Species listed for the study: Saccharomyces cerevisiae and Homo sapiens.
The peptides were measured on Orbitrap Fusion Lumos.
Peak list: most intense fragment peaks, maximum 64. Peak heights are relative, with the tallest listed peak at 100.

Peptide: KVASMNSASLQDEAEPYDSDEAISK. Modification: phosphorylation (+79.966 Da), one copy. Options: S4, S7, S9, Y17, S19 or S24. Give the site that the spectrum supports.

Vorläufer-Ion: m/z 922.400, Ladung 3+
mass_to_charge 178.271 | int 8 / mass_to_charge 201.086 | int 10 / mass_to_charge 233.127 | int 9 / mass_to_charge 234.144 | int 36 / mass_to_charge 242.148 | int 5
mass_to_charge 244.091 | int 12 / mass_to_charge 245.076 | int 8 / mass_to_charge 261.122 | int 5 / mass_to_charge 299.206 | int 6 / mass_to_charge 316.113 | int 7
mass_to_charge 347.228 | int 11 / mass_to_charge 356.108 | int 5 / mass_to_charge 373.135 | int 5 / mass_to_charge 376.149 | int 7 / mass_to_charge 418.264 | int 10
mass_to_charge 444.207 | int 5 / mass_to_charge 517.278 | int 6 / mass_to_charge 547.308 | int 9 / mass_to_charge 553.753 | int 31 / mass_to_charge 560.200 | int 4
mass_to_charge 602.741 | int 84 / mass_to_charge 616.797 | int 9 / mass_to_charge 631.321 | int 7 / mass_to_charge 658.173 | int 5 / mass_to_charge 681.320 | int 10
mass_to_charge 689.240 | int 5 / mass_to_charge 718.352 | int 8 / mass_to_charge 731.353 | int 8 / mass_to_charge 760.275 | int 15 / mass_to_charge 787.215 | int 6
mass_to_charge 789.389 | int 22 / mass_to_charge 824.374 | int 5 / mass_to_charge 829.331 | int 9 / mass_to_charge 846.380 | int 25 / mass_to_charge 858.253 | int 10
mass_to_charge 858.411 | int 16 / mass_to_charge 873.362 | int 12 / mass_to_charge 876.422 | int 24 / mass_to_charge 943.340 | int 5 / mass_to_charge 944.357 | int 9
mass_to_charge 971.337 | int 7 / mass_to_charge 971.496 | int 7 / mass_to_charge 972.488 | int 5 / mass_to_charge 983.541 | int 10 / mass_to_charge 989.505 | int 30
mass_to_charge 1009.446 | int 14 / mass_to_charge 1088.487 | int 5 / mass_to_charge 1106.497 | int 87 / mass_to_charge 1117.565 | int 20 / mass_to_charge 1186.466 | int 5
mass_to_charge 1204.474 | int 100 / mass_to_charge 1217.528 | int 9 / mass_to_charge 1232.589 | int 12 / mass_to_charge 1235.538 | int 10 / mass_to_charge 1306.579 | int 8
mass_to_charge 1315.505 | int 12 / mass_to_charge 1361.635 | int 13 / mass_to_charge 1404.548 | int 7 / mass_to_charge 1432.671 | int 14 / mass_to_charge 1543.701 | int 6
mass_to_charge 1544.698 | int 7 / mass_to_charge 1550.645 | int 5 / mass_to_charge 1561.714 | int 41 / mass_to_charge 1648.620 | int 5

Take y7 at 829.331 and y8 at 944.357: this evidence fits S19 and not Y17. S19 fits y2 at 234.144, y3 at 347.228 and y4 at 418.264; the alternative, S24, fails to. S19 accounts for y10(2+) at 602.741, y10 at 1204.474 and b15 at 1561.714, which S9 cannot do. S19 is the site: KVASMNSASLQDEAEPYDS(+79.97)DEAISK.

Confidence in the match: 0.99
Marked peaks: 234.144 -> y2, 347.228 -> y3, 418.264 -> y4, 547.308 -> y5, 829.331 -> y7, 944.357 -> y8, 1204.474 -> y10, 602.741 -> y10(2+), 1404.548 -> y12, 1648.620 -> y14, 299.206 -> b3, 517.278 -> b5, 631.321 -> b6, 718.352 -> b7, 789.389 -> b8, 876.422 -> b9, 989.505 -> b10, 1117.565 -> b11, 1232.589 -> b12, 616.797 -> b12(2+), 1361.635 -> b13, 681.320 -> b13(2+), 1432.671 -> b14, 1561.714 -> b15, 731.353 -> y7-H3PO4, 846.380 -> y8-H3PO4, 1009.446 -> y9-H3PO4, 1106.497 -> y10-H3PO4, 1186.466 -> y10-H2O, 553.753 -> y10-H3PO4(2+), 1235.538 -> y11-H3PO4, 1315.505 -> y11-H2O, 1306.579 -> y12-H3PO4, 1550.645 -> y14-H3PO4, 858.411 -> b9-H2O, 971.496 -> b10-H2O, 972.488 -> b10-NH3, 1543.701 -> b15-H2O, 1544.698 -> b15-NH3, 1217.528 -> b23-H3PO4(2+), 201.086 -> internal-EA, 233.127 -> internal-PY-CO, 242.148 -> internal-LQ, 244.091 -> internal-QD, 245.076 -> internal-DE, 261.122 -> internal-PY, 316.113 -> internal-DEA, 373.135 -> internal-QDE, 376.149 -> internal-PYD, 444.207 -> internal-SLQD, 658.173 -> internal-PYDS(+79.97)D, 787.215 -> internal-PYDS(+79.97)DE